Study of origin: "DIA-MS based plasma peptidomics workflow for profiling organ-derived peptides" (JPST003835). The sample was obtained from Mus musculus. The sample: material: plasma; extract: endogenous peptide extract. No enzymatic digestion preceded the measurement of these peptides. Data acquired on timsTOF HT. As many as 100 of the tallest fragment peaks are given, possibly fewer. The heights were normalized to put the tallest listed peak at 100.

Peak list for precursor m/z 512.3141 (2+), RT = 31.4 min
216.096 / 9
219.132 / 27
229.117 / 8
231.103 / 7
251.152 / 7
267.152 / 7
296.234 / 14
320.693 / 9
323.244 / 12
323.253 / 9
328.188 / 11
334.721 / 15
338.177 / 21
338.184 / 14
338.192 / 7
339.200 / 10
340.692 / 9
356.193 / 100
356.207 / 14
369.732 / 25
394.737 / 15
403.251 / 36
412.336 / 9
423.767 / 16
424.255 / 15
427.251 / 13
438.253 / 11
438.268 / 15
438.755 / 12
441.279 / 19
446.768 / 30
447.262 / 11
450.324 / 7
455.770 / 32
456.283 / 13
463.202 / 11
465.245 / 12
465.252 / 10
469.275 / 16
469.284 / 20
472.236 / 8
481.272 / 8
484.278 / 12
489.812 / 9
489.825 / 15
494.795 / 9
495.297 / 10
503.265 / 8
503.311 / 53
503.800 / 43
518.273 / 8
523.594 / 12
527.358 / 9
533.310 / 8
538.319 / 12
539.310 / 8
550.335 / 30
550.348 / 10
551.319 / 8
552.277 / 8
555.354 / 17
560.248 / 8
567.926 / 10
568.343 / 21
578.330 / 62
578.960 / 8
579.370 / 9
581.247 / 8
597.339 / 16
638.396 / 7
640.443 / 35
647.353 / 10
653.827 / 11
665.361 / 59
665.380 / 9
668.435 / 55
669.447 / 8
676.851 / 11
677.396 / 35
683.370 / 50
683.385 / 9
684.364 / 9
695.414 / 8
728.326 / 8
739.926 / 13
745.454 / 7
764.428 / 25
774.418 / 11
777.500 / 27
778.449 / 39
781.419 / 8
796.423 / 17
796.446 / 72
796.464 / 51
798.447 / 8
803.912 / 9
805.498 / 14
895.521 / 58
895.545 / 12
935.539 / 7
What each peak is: y2+ +SL (219.13), y3+ +H (356.19), y4+ +L (469.28), y5+ +V (568.34), y6+ +D (683.37), y7+ +L (796.46), y8+ +V (895.52), b4+ (456.28), b5+ +V (555.35), b6+ +L (668.44), b6++ (334.72), b7+ +H (805.50), b7++ (403.25), b8++ +S (446.77), y3-H2O+ (338.18), y5-H2O+ (550.34), y6-H2O+ (665.36), y7-H2O+ (778.45), b3-H2O+ (323.24), b4-H2O+ (438.27), b5-NH3+ (538.32), b7-NH3++ (394.74), b8-NH3++ (438.25), a5+ (527.36), a6+ (640.44), a7+ (777.50), parent-H2O++ (503.31), parent-NH3++ (503.80), LD internal (229.12), LH internal (251.15), VLD internal (328.19), DVLH internal (465.25), b8-NH3++ M+1 (438.76)
Hits:
  KVLDVLHSL, high
Formula: C47H82N12O13 | Theoretical neutral mass: 1022.6124 Da | Share of listed intensity explained: 51% | Cleavages seen: 8 of 8 | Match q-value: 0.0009